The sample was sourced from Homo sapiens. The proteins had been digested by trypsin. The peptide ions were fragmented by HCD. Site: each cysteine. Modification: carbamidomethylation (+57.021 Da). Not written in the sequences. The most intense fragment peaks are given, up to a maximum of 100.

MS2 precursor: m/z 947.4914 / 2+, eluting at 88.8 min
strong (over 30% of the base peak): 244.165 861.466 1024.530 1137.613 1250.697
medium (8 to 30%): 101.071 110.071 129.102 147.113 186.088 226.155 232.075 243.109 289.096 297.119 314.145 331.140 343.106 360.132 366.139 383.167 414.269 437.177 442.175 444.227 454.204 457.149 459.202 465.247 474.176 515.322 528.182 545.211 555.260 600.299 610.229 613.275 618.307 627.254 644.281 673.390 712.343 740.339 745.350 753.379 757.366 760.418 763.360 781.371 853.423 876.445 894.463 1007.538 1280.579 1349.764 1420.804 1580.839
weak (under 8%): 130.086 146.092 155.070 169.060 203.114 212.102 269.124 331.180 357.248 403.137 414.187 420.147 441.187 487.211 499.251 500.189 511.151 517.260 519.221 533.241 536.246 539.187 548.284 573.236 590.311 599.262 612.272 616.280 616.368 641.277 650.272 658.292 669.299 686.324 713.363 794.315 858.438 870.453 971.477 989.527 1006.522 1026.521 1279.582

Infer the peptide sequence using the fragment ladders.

The precursor m/z of 947.4914 at charge 2+ translates to a neutral mass of 1892.968 Da.

y-ion series, C-terminus onward, starting at 19.018 (water plus a proton):
y1 147.113: +128.095 = K
y2 244.165: +97.052 = P
y3 357.248: +113.083 = L/I
y4 414.269: +57.021 = G
y5 515.322: +101.053 = T
y6 616.368: +101.046 = T
y7 673.390: +57.022 = G
y8 760.418: +87.028 = S
y9 861.466: +101.048 = T
y10 1024.530: +163.064 = Y
y11 1137.613: +113.083 = L/I
y12 1250.697: +113.084 = L/I
y13 1349.764: +99.067 = V
y14 1420.804: +71.040 = A
y15 1580.839: +160.035 = C(+57.02)
Delta (MH+ - last y): 313.14 = an unread stretch

b ladder, starting at 1.007 for a proton, read from the N-terminus:
b2 186.088: +185.081 = possibly A + N, or G + Q (order not shown)
b3 314.145: +128.057 = Q
b4 474.176: +160.031 = C(+57.02)
b5 545.211: +71.035 = A
b6 644.281: +99.070 = V
b7 757.366: +113.085 = L/I
b8 870.453: +113.087 = L/I

The steps fix [gap 185.081]QCAVLLYTSGTTGLPK, where a mass stands for residues that they leave open. Any L could be I.

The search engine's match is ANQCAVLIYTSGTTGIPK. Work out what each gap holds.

- AN: calculated 185.080, observed 185.081
Peptide mass: 1892.967 Da (calculated).

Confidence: firm, 99%
Peak assignments:
- y1, 147.113
- y2, 244.165
- y3, 357.248
- y4, 414.269
- y5, 515.322
- y6, 616.368
- y7, 673.390
- y8, 760.418
- y9, 861.466
- y10, 1024.530
- y11, 1137.613
- y12, 1250.697
- y13, 1349.764
- y14, 1420.804
- y15, 1580.839
- b2, 186.088
- b3, 314.145
- b4, 474.176
- b5, 545.211
- b6, 644.281
- b7, 757.366
- b8, 870.453
- y1-H2O, 129.102
- y1-NH3, 130.086
- y2-H2O, 226.155
- y10-H2O, 1006.522
- b2-NH3, 169.060
- b3-NH3, 297.119
- b4-NH3, 457.149
- b5-NH3, 528.182
- b6-NH3, 627.254
- b7-NH3, 740.339
- b8-NH3, 853.423
- int(CA), 232.075
- int(NQ), 243.109
- int(QC), 289.096
- int(QCA), 360.132
- int(NQC), 403.137
- int(CAVL), 444.227
- int(QCAV), 459.202
- Imm-Q, 101.071